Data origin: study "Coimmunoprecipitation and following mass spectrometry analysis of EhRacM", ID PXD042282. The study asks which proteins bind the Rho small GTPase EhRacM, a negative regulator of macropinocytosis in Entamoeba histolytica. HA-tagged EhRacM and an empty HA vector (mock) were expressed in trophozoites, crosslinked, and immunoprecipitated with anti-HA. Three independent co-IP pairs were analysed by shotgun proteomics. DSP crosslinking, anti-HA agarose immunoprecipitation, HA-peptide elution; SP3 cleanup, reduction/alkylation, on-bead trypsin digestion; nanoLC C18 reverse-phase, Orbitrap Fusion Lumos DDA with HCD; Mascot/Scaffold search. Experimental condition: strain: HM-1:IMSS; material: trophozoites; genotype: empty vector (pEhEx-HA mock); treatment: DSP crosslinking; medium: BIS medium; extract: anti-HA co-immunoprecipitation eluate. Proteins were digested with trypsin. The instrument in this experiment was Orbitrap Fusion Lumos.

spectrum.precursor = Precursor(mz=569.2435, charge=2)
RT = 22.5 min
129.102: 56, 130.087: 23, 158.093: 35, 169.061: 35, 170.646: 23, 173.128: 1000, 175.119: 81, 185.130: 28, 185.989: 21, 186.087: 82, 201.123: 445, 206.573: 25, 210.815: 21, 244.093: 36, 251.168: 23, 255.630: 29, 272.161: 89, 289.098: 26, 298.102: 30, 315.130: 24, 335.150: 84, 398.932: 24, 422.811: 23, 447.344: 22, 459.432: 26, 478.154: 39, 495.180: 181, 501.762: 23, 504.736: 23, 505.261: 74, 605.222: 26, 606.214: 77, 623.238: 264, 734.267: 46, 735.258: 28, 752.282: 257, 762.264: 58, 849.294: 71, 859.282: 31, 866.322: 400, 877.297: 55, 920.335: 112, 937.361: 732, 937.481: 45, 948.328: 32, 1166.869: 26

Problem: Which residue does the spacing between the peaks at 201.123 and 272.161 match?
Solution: A difference of 71.038 is observed; it matches alanine (A), residue mass 71.037.

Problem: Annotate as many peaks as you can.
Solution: 175.119 (y(1) +R), 335.150 (y(2) +C(+57.02)), 495.180 (y(3) +C(+57.02)), 623.238 (y(4) +Q), 752.282 (y(5) +E), 866.322 (y(6) +N), 937.361 (y(7) +A), 201.123 (b(2) +SL), 272.161 (b(3) +A), 158.093 (y(1)-NH3), 478.154 (y(3)-NH3), 606.214 (y(4)-NH3), 734.267 (y(5)-H2O), 735.258 (y(5)-NH3), 849.294 (y(6)-NH3), 920.335 (y(7)-NH3), 173.128 (a(2)), 185.130 (internal LA), 186.087 (internal AN), 244.093 (internal NE), 289.098 (internal QC(+57.02)), 315.130 (internal ANE)

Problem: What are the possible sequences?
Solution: SLANEQC(+57.02)C(+57.02)R (prob. 0.99)